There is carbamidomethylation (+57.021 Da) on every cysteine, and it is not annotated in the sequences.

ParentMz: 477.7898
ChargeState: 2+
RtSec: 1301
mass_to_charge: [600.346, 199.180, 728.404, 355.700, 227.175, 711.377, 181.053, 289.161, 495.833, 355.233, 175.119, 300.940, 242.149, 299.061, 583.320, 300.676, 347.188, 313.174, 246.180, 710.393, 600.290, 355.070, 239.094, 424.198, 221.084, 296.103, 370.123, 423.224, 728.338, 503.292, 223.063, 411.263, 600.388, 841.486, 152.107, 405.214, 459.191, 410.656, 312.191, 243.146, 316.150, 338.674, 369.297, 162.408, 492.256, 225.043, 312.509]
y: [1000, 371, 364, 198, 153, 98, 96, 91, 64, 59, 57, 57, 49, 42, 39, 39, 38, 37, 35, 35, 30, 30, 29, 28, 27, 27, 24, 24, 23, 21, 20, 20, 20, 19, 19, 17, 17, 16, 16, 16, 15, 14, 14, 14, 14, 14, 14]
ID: LLQPK[+86.0368]NR (confidence 0.90)
Mods: hydroxyisobutyrylation on K5
Molecular formula: C42H75N13O12
Monoisotopic mass: 953.5658 Da
Error: -0.8 ppm
Residues the ladder does not order: none
Assigned peaks: {"600.346": "y4+", "199.180": "a2+", "728.404": "y5+", "227.175": "b2+", "711.377": "y5-NH3+", "289.161": "y2+", "355.233": "b3+", "175.119": "y1+", "242.149": "LQ internal", "583.320": "y4-NH3+", "300.676": "y4++", "503.292": "y3+", "841.486": "y6+", "312.191": "PK[+86.0368] internal"}

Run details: Sample details: organism: Botrytis cinerea; strain: B05.10; material: mycelium; genotype: wild type; medium: YEPD; extract: anti-lactyllysine enriched tryptic peptides. Enzyme used for proteolysis: trypsin. Instrument = Q Exactive HF; fragmentation = HCD.